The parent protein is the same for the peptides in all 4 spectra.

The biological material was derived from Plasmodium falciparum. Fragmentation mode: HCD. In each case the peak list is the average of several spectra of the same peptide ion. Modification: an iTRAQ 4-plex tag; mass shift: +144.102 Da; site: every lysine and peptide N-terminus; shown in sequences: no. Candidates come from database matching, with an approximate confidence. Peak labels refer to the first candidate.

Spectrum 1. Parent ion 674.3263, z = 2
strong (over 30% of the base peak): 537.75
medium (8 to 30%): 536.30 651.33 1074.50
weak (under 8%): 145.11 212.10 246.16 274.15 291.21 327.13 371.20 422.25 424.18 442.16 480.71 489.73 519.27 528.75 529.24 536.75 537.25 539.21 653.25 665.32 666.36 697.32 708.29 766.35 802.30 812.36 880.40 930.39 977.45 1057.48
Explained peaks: 291.21: y1+; 422.25: y2+; 536.30: y3+; 651.33: y4+; 766.35: y5+; 880.40: y6+; 977.45: y7+; 1074.50: y8+; 537.75: y8++; 274.15: b1+; 371.20: b2+; 697.32: b5+; 812.36: b6+; 519.27: y3-NH3+; 480.71: y7-NH3++; 528.75: y8-H2O++; 529.24: y8-NH3++; 246.16: a1+; 665.32: p-H2O++; 212.10: int. PN; 327.13: int. PND; 424.18: int. PPND; 442.16: int. PNDD; 539.21: int. PPNDD; 653.25: int. PPNDDN; 145.11: tag ion
Leading candidate: EPPNDDNMK
ID confidence: 99%

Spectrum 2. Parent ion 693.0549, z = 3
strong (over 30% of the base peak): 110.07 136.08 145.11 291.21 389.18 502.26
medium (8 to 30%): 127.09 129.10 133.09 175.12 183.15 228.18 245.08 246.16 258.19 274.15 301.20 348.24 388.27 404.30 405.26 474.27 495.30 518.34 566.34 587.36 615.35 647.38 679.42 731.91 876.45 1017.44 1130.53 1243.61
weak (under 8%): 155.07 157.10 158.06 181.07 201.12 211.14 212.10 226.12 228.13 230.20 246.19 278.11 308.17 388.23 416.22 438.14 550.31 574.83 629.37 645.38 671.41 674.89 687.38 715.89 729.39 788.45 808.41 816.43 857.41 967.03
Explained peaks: 291.21: y1+; 405.26: y2+; 518.34: y3+; 647.38: y4+; 876.45: y6+; 574.83: y7++; 674.89: y9++; 731.91: y10++; 788.45: y11++; 274.15: b1+; 389.18: b2+; 502.26: b3+; 615.35: b4+; 729.39: b5+; 816.43: b6+; 715.89: b10++; 388.23: y2-NH3+; 629.37: y4-H2O+; 246.16: a1+; 474.27: a3+; 587.36: a4+; 687.38: p-NH3+++; 201.12: int. SL; 228.13: int. IN; 245.08: int. DE; 145.11: tag ion
Leading candidate: EDLINSLKNDELNK
ID confidence: 99%

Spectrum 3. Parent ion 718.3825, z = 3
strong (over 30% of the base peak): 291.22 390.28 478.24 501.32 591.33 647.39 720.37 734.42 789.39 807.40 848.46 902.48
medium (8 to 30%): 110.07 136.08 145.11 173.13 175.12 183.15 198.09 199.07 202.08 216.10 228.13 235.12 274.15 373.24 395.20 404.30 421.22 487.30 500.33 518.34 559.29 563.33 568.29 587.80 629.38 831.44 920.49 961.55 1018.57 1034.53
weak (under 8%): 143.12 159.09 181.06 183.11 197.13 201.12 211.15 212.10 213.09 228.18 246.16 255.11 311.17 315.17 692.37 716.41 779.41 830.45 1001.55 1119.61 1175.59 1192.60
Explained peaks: 291.22: y1+; 390.28: y2+; 518.34: y3+; 647.39: y4+; 734.42: y5+; 848.46: y6+; 961.55: y7+; 1018.57: y8+; 1119.61: y9+; 274.15: b1+; 421.22: b2+; 478.24: b3+; 591.33: b4+; 720.37: b5+; 807.40: b6+; 920.49: b7+; 1034.53: b8+; 1192.60: b10+; 500.33: y3-H2O+; 501.32: y3-NH3+; 629.38: y4-H2O+; 716.41: y5-H2O+; 830.45: y6-H2O+; 831.44: y6-NH3+; 1001.55: y8-NH3+; 789.39: b6-H2O+; 902.48: b7-H2O+; 246.16: a1+; 563.33: a4+; 692.37: a5+; 779.41: a6+; 173.13: int. SI-CO; 183.11: int. SI-H2O; 198.09: int. NT-H2O; 201.12: int. SI; 202.08: int. NS; 216.10: int. NT; 228.13: int. IN; 315.17: int. SIN; 145.11: tag ion
Leading candidate: EFGLESINTGLNSEQVK
ID confidence: 99%

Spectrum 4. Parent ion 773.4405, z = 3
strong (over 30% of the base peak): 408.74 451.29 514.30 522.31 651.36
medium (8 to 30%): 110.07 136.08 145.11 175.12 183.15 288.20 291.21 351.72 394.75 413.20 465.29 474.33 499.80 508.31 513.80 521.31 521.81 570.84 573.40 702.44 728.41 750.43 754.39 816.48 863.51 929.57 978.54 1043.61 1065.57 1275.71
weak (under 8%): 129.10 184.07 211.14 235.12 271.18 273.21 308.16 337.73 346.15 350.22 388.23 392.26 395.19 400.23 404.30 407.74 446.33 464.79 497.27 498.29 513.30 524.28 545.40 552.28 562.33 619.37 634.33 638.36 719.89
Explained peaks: 175.12: y1+; 288.20: y2+; 514.30: y4+; 651.36: y5+; 750.43: y6+; 863.51: y7+; 978.54: y8+; 1065.57: y9+; 1275.71: y11+; 638.36: y11++; 474.33: b2+; 573.40: b3+; 702.44: b4+; 351.72: b4++; 816.48: b5+; 408.74: b5++; 929.57: b6+; 465.29: b6++; 1043.61: b7+; 522.31: b7++; 570.84: b8++; 728.41: b11++; 271.18: y2-NH3+; 497.27: y4-NH3+; 634.33: y5-NH3+; 524.28: y9-H2O++; 513.30: b7-H2O++; 513.80: b7-NH3++; 562.33: b8-NH3++; 719.89: b11-NH3++; 446.33: a2+; 545.40: a3+; 183.15: int. PL-CO; 211.14: int. PL; 235.12: int. HP; 350.22: int. IVH; 413.20: int. PLSD; 110.07: H immonium; 145.11: tag ion
Leading candidate: GKVENINPLSDIVHPELR
ID confidence: 99%

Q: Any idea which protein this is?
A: P-type sodium-transporting ATPase4 (ATP4, A0A143ZZK9).

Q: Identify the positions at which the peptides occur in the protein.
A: EDLINSLKNDELNK (30-43), EFGLESINTGLNSEQVK (130-146), EPPNDDNMK (973-981), GKVENINPLSDIVHPELR (1094-1111).

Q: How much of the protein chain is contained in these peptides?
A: Out of 1264 residues, 58; that is 5%.